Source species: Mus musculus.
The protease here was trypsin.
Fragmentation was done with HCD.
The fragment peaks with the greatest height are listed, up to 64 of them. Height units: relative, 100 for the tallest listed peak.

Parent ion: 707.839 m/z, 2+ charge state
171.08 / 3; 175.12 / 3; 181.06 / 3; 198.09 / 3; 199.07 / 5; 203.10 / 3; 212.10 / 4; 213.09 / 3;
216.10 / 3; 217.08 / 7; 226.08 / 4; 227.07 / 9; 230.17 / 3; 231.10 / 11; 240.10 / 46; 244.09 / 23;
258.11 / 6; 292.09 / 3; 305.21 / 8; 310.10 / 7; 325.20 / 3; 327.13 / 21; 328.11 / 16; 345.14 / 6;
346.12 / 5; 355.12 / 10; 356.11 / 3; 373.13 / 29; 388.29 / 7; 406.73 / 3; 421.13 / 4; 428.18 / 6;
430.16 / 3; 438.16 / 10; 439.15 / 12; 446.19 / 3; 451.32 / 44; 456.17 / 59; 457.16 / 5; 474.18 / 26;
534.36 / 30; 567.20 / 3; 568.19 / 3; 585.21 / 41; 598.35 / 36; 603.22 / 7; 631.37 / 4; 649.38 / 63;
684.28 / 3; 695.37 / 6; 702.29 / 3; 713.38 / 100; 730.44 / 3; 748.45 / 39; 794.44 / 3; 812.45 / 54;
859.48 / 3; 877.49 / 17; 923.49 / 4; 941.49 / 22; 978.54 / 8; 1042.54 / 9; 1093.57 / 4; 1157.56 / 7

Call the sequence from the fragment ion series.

Precursor at m/z 707.839 and 2+, hence neutral mass 1413.663 Da.

y-ion series, C-terminus onward, starting at 19.018 (water plus a proton):
y1 451.32: +432.30 = K(+304.21)
y2 598.35: +147.03 = M(+15.99)
y3 713.38: +115.03 = D
y4 812.45: +99.07 = V
y5 941.49: +129.04 = E
y6 1042.54: +101.05 = T
y7 1157.56: +115.02 = D
Last y -> MH+ (whole peptide): 257.11 = a gap, perhaps A + W, or E + Q

b ions: N-terminus first, starting mass one proton (1.007):
b2 258.11: +257.10 = a gap, perhaps A + W, or C(+57.02) + P, or E + Q
b3 373.13: +115.02 = D
b4 474.18: +101.05 = T
b5 603.22: +129.04 = E
b6 702.29: +99.07 = V
Last b ion to whole peptide (MH+, less water): 694.37 = a stretch that the mass alone does not identify

These singly charged ions give only part of the sequence: [257.10]DTEVDM(+15.99)K(+304.21).

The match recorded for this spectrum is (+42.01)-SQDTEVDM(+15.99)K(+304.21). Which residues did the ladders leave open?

(+42.01)-SQ weighs 257.101, for the gap of 257.10.
The whole peptide comes to 1413.662 Da, against 1413.663 measured.

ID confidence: 99%
Identified fragments: internal DT-H2O at 199.07; internal TE-CO at 203.10; internal TE-H2O at 213.09; internal QD-CO at 216.10; internal DT at 217.08; internal TE at 231.10; b2-H2O at 240.10; internal QD at 244.09; b2 at 258.11; cleaved tag at 305.21; internal DTE-H2O at 328.11; a3 at 345.14; internal DTE at 346.12; b3-H2O at 355.12; b3-NH3 at 356.11; b3 at 373.13; y4²⁺ at 406.73; a4 at 446.19; y1 at 451.32; b4-H2O at 456.17; b4-NH3 at 457.16; b4 at 474.18; y2-CH4SO at 534.36; b5-H2O at 585.21; y2 at 598.35; b5 at 603.22; y3-CH4SO at 649.38; b6-H2O at 684.28; y3-H2O at 695.37; b6 at 702.29; y3 at 713.38; y4-CH4SO at 748.45; y4-H2O at 794.44; y4 at 812.45; y5-CH4SO at 877.49; y5-H2O at 923.49; y5 at 941.49; y6-CH4SO at 978.54; y6 at 1042.54; y7-CH4SO at 1093.57; y7 at 1157.56